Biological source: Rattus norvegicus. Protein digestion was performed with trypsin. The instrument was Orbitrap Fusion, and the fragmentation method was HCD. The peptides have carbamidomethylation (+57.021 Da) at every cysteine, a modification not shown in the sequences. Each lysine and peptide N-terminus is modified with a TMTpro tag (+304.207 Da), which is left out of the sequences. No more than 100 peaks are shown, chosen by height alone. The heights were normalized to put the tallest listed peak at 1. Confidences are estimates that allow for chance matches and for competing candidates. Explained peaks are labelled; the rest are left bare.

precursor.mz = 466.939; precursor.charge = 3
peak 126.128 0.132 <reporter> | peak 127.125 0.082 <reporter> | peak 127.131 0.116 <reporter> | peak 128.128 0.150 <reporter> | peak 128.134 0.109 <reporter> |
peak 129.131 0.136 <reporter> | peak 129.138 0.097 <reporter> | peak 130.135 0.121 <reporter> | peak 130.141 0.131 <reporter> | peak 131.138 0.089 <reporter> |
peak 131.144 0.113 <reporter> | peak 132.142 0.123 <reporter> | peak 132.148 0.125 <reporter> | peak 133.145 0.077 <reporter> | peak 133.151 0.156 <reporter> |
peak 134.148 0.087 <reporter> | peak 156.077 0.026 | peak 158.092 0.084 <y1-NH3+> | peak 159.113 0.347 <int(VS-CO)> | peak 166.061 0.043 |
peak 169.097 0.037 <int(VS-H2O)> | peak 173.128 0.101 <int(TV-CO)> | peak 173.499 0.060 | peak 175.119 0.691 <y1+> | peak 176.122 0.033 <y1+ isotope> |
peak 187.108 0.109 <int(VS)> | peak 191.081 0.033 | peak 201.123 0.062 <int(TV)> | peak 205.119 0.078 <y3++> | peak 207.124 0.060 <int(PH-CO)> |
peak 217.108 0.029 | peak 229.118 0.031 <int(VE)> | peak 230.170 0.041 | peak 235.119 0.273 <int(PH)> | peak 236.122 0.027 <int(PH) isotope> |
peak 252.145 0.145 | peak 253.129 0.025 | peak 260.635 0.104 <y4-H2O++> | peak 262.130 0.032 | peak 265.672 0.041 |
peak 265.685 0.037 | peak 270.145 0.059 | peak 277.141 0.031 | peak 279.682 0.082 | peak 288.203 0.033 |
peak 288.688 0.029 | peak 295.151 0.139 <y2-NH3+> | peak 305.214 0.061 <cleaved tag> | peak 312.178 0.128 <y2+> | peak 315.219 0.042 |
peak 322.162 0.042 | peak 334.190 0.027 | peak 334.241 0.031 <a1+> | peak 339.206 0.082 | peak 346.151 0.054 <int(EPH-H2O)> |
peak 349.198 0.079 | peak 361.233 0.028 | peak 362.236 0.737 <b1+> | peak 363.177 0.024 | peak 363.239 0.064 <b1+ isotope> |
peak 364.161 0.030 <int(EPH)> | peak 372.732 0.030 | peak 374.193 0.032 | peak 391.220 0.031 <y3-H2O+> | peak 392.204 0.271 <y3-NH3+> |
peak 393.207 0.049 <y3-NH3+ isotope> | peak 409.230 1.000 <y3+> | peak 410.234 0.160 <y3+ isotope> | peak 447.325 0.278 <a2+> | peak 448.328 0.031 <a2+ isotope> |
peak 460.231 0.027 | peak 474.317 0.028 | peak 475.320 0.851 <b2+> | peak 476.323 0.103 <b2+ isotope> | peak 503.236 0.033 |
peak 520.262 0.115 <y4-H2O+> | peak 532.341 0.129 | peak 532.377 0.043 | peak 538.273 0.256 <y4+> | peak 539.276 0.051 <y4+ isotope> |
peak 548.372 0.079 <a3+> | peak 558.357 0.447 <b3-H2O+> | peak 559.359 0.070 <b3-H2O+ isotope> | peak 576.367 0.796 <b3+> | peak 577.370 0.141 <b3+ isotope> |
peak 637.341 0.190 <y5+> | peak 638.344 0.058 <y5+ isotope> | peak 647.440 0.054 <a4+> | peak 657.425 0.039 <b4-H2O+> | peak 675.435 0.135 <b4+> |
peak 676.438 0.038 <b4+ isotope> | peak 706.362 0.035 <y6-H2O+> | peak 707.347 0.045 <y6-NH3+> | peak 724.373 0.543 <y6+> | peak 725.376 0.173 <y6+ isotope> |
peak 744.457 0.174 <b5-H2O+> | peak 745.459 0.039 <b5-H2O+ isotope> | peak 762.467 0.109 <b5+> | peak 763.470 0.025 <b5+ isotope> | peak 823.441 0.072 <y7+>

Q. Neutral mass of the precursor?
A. Using (m/z − 1.00728) × 3, the mass is 1397.795 Da.

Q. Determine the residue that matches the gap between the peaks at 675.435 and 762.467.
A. A difference of 87.032 is observed; it matches serine (S), residue mass 87.032.

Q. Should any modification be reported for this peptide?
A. No, there is none to report.

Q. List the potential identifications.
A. GITVSVEPHR [secure]